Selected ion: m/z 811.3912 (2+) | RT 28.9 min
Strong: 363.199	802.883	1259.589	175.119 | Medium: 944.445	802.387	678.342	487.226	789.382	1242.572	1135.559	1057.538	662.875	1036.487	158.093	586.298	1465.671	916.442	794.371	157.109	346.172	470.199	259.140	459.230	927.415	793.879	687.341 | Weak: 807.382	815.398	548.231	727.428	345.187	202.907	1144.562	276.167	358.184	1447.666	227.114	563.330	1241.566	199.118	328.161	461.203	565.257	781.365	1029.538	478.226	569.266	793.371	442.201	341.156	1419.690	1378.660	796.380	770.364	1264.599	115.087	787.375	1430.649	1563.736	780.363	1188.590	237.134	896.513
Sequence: RSNEVTQEISDSTR, probability 0.99
PTMs: none
Protein match: Mitogen-activated protein kinase kinase kinase kinase 3 (MAP4K3, Q8IVH8)
Protein positions: 844-857
Protein's organism: Homo sapiens
Stretches of unproven order: none
Peaks accounted for: y1 = 175.119, y2 = 276.167, y3 = 363.199, y4 = 478.226, y5 = 565.257, y6 = 678.342, y7 = 807.382, y9 = 1036.487, y10 = 1135.559, y11 = 1264.599, y12 = 1378.660, y13 = 1465.671, b3 = 358.184, b4 = 487.226, b5 = 586.298, b6 = 687.341, b7 = 815.398, b8 = 944.445, b9 = 1057.538, b10 = 1144.562, b11 = 1259.589, b13 = 1447.666, y1-H2O = 157.109, y1-NH3 = 158.093, y2-NH3 = 259.140, y3-H2O = 345.187, y3-NH3 = 346.172, y4-NH3 = 461.203, y5-NH3 = 548.231, y7-H2O = 789.382, b2-NH3 = 227.114, b3-NH3 = 341.156, b4-NH3 = 470.199, b5-NH3 = 569.266, b8-NH3 = 927.415, b11-H2O = 1241.566, b11-NH3 = 1242.572, b13-NH3 = 1430.649, a4 = 459.230, a9 = 1029.538, precursor-H2O(2+) = 802.387, precursor-NH3(2+) = 802.883

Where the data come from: Species: Homo sapiens. Peptide fragmentation: HCD.